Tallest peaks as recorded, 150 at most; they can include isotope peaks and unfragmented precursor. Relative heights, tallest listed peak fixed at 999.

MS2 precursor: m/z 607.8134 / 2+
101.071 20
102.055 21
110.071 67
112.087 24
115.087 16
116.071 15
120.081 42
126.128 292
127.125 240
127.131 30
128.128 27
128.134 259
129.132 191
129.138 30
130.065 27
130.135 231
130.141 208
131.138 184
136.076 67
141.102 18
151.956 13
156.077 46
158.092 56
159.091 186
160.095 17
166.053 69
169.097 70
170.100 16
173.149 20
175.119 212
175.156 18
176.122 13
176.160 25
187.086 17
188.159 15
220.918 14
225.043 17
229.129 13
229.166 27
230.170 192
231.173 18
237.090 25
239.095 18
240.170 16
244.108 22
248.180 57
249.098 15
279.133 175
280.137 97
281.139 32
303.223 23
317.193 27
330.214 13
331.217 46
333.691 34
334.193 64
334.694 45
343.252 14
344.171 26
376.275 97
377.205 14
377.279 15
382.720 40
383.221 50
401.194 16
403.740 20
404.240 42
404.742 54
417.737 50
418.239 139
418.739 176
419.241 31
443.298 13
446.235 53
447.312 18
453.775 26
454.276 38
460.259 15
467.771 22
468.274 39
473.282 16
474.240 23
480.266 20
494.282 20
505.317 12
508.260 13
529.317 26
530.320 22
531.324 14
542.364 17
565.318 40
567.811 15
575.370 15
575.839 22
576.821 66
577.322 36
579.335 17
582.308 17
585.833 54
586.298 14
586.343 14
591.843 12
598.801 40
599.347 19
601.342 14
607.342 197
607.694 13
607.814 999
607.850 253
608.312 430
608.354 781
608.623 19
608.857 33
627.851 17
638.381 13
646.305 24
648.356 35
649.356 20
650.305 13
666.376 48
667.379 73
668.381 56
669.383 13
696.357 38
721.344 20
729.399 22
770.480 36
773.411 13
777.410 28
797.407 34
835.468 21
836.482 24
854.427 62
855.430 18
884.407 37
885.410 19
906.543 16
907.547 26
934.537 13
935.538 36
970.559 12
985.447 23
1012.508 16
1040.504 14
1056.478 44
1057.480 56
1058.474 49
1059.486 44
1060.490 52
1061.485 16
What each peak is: 175.119 [y1 +R]; 650.305 [y5]; 721.344 [y6 +A]; 884.407 [y7 +Y]; 331.217 [b1 +[+229.1629]-T]; 494.282 [b2 +Y]; 565.318 [b3 +A]; 696.357 [b4 +M]; 797.407 [b5 +T]; 854.427 [b6 +G]; 1040.504 [b7 +W]; 158.092 [y1-NH3]; 344.171 [y2-NH3]; 401.194 [y3-NH3]; 303.223 [a1]; 1012.508 [a7]; 607.814 [precursor++]; 112.087 [imm R-NH3]; 136.076 [imm Y]; 159.091 [imm W]; 230.170 [intact tag]; 126.128 [reporter]; 127.125 [reporter]; 127.131 [reporter]; 128.128 [reporter]; 128.134 [reporter]; 129.132 [reporter]; 129.138 [reporter]; 130.135 [reporter]; 130.141 [reporter]; 131.138 [reporter]; 160.095 [imm W isotope]; 176.122 [y1 isotope]; 231.173 [intact tag isotope]; 608.312 [precursor++ isotope]; 855.430 [b6 isotope]; 885.410 [y7 isotope]
Top hit: [+229.1629]-TYAMTGWR
Confidence: 0.99
Modified residues: a TMT 6/10/11-plex tag on the N-terminus; Elemental formula: C52[13C]4H84N13[15N]O14S; Share of listed intensity explained: 47%; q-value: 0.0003

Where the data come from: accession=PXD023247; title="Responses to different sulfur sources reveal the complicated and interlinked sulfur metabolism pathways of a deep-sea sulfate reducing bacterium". The sample under study is from Oceanidesulfovibrio marinus. Conditions of this sample: run type: fraction series; strain: CS1; material: cells. The protease here was trypsin. Fragment spectra were generated by HCD and measured on Q Exactive Plus.